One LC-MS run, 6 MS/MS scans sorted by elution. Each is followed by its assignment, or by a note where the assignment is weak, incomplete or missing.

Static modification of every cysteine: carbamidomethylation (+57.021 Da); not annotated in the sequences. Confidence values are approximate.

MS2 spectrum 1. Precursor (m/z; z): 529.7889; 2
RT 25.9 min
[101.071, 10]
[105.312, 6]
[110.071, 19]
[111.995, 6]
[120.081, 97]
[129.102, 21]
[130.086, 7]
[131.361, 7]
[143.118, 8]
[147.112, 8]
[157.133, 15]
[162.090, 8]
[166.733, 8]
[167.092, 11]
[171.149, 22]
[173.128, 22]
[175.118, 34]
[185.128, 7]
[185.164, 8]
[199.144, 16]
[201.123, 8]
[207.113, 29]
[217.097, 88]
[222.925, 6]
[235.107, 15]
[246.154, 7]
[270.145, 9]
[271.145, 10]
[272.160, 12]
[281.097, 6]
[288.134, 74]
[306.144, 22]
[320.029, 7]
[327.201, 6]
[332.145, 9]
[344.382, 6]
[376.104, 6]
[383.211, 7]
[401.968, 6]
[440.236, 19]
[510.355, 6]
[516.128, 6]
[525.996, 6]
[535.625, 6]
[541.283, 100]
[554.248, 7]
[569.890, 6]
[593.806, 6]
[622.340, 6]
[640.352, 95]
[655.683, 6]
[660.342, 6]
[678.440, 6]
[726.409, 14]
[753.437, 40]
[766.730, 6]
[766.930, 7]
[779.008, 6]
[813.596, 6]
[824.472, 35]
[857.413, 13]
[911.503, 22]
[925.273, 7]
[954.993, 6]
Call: FSALVTGHAR [0.99]
Elemental formula: C47H75N15O13
Theoretical neutral mass: 1057.5669 Da
Precursor error: -3.4 ppm
Share of listed intensity explained: 70%
Protein's organism: Homo sapiens
Fragment matches:
110.071	immonium H
120.081	immonium F
157.133	internal-AL-CO
173.128	internal-VT-CO
175.118	y_1
185.128	internal-AL
201.123	internal-VT
207.113	a_2
217.097	b_2-H2O
235.107	b_2
246.154	y_2
271.145	y_5(2+)
272.160	internal-SAL
288.134	b_3-H2O
306.144	b_3
383.211	y_3
440.236	y_4
541.283	y_5
622.340	y_6-H2O
640.352	y_6
753.437	y_7
824.472	y_8
911.503	y_9

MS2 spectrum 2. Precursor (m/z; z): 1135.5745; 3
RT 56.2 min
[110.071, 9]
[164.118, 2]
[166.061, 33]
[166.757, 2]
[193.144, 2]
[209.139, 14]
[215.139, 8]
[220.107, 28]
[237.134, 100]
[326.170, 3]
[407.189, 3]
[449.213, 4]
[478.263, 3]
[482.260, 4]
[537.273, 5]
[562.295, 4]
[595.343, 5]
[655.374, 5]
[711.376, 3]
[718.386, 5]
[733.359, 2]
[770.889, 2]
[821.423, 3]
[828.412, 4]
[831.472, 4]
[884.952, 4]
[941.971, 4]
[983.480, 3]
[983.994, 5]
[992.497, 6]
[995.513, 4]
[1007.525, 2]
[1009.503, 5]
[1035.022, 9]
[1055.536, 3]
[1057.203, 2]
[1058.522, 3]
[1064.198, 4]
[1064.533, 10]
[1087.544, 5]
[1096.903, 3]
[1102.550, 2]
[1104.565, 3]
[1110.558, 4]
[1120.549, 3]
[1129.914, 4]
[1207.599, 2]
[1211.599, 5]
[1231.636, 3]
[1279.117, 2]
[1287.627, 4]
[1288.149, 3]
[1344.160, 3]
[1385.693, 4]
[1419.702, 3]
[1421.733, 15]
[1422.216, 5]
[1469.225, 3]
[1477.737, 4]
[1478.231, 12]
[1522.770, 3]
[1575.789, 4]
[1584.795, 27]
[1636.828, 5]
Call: VHPDLGVIWVDAHTDINTPLTTTSGNLHGQPV [0.99]
Elemental formula: C151H234N42O48
Theoretical neutral mass: 3403.7161 Da
Precursor error: -4.2 ppm
Share of listed intensity explained: 63%
Protein's organism: Homo sapiens
Fragment matches:
110.071	immonium H
209.139	a_2
215.139	y_2
237.134	b_2
326.170	y_3-NH3
449.213	b_4
482.260	internal-PDLGV
537.273	y_5
562.295	b_5
595.343	internal-PDLGVI
711.376	y_14(2+)
718.386	b_7
770.889	b_14(2+)
821.423	y_8
828.412	b_15(2+)
831.472	b_8
884.952	b_16(2+)
941.971	b_17(2+)
983.994	b_18-NH3(2+)
992.497	b_18(2+)
1009.503	y_10
1087.544	y_21(2+)
1102.550	y_31(3+)
1110.558	y_11
1211.599	y_12
1231.636	b_11
1279.117	y_24-NH3(2+)
1287.627	y_24(2+)
1344.160	y_25(2+)
1421.733	y_14
1422.216	y_27(2+)
1522.770	y_15
1575.789	y_30-H2O(2+)
1584.795	y_30(2+)
1636.828	y_16

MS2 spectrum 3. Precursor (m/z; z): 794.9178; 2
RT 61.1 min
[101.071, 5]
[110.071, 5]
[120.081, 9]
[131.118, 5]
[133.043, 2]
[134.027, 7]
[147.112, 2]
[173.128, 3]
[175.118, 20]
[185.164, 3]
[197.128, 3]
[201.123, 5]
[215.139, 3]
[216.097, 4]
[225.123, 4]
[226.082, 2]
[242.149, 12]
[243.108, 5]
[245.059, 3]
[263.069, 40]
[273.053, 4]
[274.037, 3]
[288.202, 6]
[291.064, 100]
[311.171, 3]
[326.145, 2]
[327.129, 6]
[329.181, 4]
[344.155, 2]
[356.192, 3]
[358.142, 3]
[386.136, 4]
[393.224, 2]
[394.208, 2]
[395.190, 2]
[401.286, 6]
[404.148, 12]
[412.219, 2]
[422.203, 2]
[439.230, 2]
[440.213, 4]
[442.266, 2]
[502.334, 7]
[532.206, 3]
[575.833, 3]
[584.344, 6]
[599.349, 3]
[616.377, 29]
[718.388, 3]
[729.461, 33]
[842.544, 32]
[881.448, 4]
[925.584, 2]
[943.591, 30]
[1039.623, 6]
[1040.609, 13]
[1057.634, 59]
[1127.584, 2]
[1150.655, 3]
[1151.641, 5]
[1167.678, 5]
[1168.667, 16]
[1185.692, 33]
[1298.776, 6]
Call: CEIQNTLINTLIR isolated at M+1 [0.90]
Elemental formula: C67H118N20O22S
Theoretical neutral mass: 1586.8450 Da
Share of listed intensity explained: 58%
Protein's organism: Homo sapiens
Fragment matches:
101.071	immonium Q
133.043	a_1
175.118	y_1
197.128	internal-TL-H2O
215.139	internal-TL
216.097	internal-NT
242.149	internal-IQ
243.108	internal-QN
288.202	y_2
311.171	internal-NTL-H2O
326.145	internal-QNT-H2O
329.181	internal-NTL
344.155	internal-QNT
356.192	internal-IQN
401.286	y_3
442.266	internal-NTLI
502.334	y_4
584.344	y_10-H2O(2+)
599.349	y_5-NH3
616.377	y_5
729.461	y_6
842.544	y_7
925.584	y_8-H2O
943.591	y_8
1039.623	y_9-H2O
1040.609	y_9-NH3
1057.634	y_9
1167.678	y_10-H2O
1168.667	y_10-NH3
1185.692	y_10
1298.776	y_11

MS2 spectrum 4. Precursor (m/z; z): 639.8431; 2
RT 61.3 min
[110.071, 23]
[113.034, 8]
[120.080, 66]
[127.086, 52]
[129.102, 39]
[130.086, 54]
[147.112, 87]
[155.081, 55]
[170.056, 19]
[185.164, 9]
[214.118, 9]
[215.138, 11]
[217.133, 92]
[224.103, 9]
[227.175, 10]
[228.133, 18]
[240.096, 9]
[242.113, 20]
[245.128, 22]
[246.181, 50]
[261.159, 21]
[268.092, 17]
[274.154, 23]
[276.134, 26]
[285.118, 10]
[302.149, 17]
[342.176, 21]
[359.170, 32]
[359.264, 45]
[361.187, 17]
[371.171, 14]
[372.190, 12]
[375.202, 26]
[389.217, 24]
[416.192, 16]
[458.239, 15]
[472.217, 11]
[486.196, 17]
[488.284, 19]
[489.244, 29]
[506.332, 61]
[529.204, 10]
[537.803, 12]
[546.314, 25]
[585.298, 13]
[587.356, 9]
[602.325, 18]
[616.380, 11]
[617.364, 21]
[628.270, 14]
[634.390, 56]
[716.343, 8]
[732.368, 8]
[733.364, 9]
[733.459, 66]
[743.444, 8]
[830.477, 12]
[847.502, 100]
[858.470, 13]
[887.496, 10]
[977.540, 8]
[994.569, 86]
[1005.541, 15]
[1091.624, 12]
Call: [Carbamyl]-SGPFNVQFLVK [0.99]
Elemental formula: C60H91N15O16
Theoretical neutral mass: 1277.6768 Da
Precursor error: -4.0 ppm
Share of listed intensity explained: 82%
Protein's organism: Homo sapiens
Fragment matches:
120.080	immonium F
127.086	internal-GP-CO
129.102	y_1-H2O
130.086	y_1-NH3
147.112	y_1
155.081	internal-GP
170.056	b_2-H2O
214.118	internal-NV
217.133	internal-PF-CO
228.133	internal-VQ
245.128	internal-PF
246.181	y_2
261.159	internal-FL
276.134	internal-QF
285.118	b_3
302.149	internal-GPF
342.176	internal-NVQ
359.170	internal-PFN
359.264	y_3
361.187	internal-FNV
375.202	internal-VQF
389.217	internal-QFL
416.192	internal-GPFN
458.239	internal-PFNV
488.284	internal-VQFL
489.244	internal-FNVQ
506.332	y_4
529.204	b_5-NH3
537.803	y_9-NH3(2+)
546.314	y_9(2+)
617.364	y_5-NH3
628.270	b_6-NH3
634.390	y_5
733.364	internal-PFNVQF
733.459	y_6
830.477	y_7-NH3
847.502	y_7
977.540	y_8-NH3
994.569	y_8
1091.624	y_9

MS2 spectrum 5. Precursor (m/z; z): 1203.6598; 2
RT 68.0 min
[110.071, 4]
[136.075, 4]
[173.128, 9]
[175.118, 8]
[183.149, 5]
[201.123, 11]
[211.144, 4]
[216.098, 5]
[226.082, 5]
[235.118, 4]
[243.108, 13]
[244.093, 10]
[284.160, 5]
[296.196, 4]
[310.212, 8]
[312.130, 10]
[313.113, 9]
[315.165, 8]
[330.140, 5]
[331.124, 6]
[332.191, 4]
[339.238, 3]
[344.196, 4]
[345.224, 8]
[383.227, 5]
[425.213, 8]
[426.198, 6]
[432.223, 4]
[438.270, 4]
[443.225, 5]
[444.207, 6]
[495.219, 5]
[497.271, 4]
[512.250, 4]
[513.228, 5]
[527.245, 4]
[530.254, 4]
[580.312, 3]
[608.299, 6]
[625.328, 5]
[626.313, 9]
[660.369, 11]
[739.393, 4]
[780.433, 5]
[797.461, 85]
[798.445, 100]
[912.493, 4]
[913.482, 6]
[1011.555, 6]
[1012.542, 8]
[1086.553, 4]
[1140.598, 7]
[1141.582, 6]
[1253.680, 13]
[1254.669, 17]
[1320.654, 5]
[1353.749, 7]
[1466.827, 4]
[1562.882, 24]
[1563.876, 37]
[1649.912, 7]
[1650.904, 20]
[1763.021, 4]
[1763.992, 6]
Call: TVNQSLLSPLVLEVDPNIQ[Deamidated]AVR [0.50]; TVNQSLLSPLVLEVDPN[Deamidated]IQAVR [0.50]
Protein's organism: Homo sapiens
Fragment matches for the first candidate:
173.128	a_2
175.118	y_1
183.149	internal-PL-CO
201.123	b_2
211.144	internal-PL
216.098	internal-QS
243.108	internal-NQ
310.212	internal-PLV
312.130	internal-NQS-H2O
315.165	b_3
330.140	internal-NQS
345.224	y_3
425.213	b_4-H2O
426.198	b_4-NH3
443.225	b_4
512.250	b_5-H2O
513.228	b_5-NH3
530.254	b_5
625.328	b_6-H2O
626.313	b_6-NH3
739.393	b_7-NH3
798.445	y_7
913.482	y_8
1012.542	y_9
1141.582	y_10
1254.669	y_11
1353.749	y_12
1466.827	y_13
1563.876	y_14
1650.904	y_15
1763.992	y_16

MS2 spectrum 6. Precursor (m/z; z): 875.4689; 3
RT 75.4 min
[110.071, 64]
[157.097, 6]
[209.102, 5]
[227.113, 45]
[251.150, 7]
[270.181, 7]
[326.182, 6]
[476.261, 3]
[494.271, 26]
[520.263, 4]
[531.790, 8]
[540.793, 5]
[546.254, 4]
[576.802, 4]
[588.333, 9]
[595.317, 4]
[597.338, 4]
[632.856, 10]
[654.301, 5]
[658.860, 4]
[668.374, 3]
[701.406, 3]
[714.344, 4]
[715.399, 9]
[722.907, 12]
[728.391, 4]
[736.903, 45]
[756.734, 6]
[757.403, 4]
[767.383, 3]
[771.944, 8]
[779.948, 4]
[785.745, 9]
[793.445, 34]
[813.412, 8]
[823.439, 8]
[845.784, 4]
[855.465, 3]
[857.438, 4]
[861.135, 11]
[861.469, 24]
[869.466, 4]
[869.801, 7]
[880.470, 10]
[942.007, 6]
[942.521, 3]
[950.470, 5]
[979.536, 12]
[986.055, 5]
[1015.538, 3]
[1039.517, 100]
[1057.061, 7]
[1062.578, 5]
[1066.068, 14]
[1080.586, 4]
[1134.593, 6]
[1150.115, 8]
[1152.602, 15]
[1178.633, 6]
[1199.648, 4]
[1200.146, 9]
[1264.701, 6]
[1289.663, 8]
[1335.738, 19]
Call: [Carbamyl]-LLSHCLLVTLAAHLPAEFTPAVHA [0.99]
Elemental formula: C120H190N32O32S
Theoretical neutral mass: 2623.3945 Da
Precursor error: -3.7 ppm
Share of listed intensity explained: 83%
Protein's organism: Homo sapiens
Fragment matches:
110.071	immonium H
157.097	b_1
209.102	y_2-H2O
227.113	y_2
251.150	internal-HL
270.181	b_2
326.182	y_3
476.261	b_4-H2O
494.271	b_4
520.263	y_10(2+)
531.790	b_9-H2O(2+)
540.793	b_9(2+)
546.254	internal-PAEFT
576.802	y_11(2+)
588.333	b_10-H2O(2+)
595.317	y_6
597.338	b_10(2+)
632.856	b_11(2+)
654.301	b_5
668.374	b_12(2+)
736.903	b_13(2+)
756.734	y_21(3+)
767.383	b_6
785.745	y_22(3+)
793.445	b_14(2+)
823.439	y_16(2+)
869.466	parent-H2O(3+)
869.801	parent-NH3(3+)
880.470	b_7
942.007	b_17(2+)
979.536	b_8
986.055	y_19(2+)
1015.538	b_18(2+)
1039.517	y_10
1057.061	b_19-H2O(2+)
1062.578	b_9-H2O
1066.068	b_19(2+)
1080.586	b_9
1134.593	y_21(2+)
1150.115	b_21(2+)
1152.602	y_11
1199.648	b_22(2+)
1200.146	b_22(2+) isotope
1264.701	b_11
1289.663	y_12
1335.738	b_12

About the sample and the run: The sample originates from Homo sapiens. Sample details: clinical group: histologically normal; time: adult; material: liver; extract: basic reversed-phase peptide fractionation; method: basic reversed-phase fractionation, LTQ Orbitrap Velos; fraction: 16. Precursor fragmentation: HCD.